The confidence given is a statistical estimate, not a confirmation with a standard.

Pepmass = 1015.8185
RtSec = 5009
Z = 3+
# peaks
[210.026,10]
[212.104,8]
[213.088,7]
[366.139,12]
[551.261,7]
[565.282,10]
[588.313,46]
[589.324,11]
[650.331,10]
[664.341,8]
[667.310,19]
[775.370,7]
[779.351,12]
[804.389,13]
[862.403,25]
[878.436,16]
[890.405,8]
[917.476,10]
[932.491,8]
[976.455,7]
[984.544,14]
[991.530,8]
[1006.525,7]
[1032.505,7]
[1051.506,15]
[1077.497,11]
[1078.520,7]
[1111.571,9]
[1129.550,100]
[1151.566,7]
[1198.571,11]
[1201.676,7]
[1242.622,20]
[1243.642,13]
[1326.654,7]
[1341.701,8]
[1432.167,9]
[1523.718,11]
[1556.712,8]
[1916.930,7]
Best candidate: KEVYM[Oxidation]PSSIFQDDFVIPDISEPGTWK as its M+1 isotope
Chance of being right: 55%
Next best: KEVYM[Oxidation]PSSIFQ[Deamidated]DDFVIPDISEPGTWK, 25%
Observed mass: 3044.434 Da (M+1 peak)
Assigned peaks for the leading candidate:
213.088  int(PD)
565.282  y10(2+)
588.313  y5
667.310  b5
804.389  y7
917.476  y8
1032.505  y9
1051.506  b9
1129.550  y10
1198.571  b10
1242.622  y11
1326.654  b11
1341.701  y12
1556.712  b13

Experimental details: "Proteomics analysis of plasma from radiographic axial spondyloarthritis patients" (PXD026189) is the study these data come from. The origin of the sample is Homo sapiens. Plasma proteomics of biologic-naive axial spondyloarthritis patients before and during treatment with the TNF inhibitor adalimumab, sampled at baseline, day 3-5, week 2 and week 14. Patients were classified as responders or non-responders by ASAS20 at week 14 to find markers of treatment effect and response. Sample conditions: material: depleted plasma; treatment: adalimumab; clinical group: axial spondyloarthritis, responder. Digestion enzyme: trypsin. The experiment used Q Exactive HF as its mass spectrometer.